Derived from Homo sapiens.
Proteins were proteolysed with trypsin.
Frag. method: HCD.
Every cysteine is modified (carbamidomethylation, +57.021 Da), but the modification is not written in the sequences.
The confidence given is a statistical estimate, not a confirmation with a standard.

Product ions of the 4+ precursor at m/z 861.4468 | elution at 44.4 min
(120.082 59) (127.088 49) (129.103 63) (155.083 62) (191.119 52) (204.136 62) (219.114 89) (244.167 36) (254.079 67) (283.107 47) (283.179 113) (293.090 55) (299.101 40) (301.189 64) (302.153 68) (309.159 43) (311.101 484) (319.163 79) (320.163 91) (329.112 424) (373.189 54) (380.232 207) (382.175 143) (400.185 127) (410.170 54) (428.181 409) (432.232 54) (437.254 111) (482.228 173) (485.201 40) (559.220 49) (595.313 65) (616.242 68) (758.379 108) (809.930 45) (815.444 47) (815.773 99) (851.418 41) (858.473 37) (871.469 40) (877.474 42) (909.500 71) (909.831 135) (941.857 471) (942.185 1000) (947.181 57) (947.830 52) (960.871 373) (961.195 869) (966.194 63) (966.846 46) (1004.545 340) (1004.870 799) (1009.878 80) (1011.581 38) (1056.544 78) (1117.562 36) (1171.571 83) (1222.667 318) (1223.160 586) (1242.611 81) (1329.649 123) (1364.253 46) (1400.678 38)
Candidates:
1. GDSGVM[Oxidation]GPPGKPGPSGQPGRPGPPGPPPAGQLIMGPK - 60%
Precursor neutral mass: 3441.758 Da
Fragment assignments: y1-18 129.103 | y2 244.167 | y3-18 283.179 | b4-18 299.101 | y3 301.189 | y4 432.232 | y26^3+ 815.444 | y26^3+ iso1 815.773 | y29^3+ 909.500 | y29^3+ iso1 909.831 | y30^3+ 941.857 | y30^3+ iso1 942.185 | y31^3+ 960.871 | b32^3+ 966.846 | y32^3+ 1009.878 | y10 1011.581 | y26^2+ 1222.667 | y26^2+ iso1 1223.160